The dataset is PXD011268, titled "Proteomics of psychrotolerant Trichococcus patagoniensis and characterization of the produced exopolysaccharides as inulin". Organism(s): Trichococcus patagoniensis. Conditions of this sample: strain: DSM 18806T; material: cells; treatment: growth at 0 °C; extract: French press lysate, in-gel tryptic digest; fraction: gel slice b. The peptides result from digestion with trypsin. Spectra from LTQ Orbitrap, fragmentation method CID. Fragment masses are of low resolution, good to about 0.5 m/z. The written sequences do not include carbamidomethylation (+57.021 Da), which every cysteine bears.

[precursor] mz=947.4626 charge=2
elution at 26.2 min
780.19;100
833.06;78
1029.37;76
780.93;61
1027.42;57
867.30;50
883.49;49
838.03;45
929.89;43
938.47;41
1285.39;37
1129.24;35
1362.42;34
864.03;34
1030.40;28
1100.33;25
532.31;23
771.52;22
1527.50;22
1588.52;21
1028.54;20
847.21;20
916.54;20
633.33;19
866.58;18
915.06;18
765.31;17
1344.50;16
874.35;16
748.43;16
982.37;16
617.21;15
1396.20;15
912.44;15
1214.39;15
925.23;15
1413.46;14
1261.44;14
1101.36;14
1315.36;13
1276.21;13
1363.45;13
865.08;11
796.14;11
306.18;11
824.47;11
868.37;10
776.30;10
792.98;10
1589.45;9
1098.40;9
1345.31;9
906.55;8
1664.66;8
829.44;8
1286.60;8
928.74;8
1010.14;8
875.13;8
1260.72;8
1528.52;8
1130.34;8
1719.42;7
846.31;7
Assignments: y_2 306.18, y_4 532.31, y_5 633.33, b_7 765.31, y_6 796.14, y_14++ 833.06, y_7 867.30, y_7 iso1 868.37, y_15-H2O++ 874.35, y_15++ 883.49, b_8 912.44, parent-H2O++ 938.47, y_8 982.37, b_9 1027.42, b_9 iso1 1028.54, b_10 1098.40, y_9 1129.24, y_9 iso1 1130.34, b_11 1261.44, y_11 1285.39, b_12-H2O 1344.50, b_12-H2O iso1 1345.31, b_12 1362.42, b_12 iso1 1363.45, y_12 1413.46, y_13 1527.50, y_13 iso1 1528.52, b_14 1588.52, b_14 iso1 1589.45, y_14 1664.66, b_15 1719.42
Top hit: KTHNQGVFDAYTPEMR
Match confidence: high
PTMs: none; Elemental formula: C82H124N24O26S; Calculated mass: 1892.8839 Da; Precursor error: +14.1 ppm; Share of listed intensity explained: 49%; From protein: Formate acetyltransferase (C8U37_10827, A0A2T5IKY9); Organism: Trichococcus patagoniensis; Order not fixed by the main ion series: G6-V7, P13-E14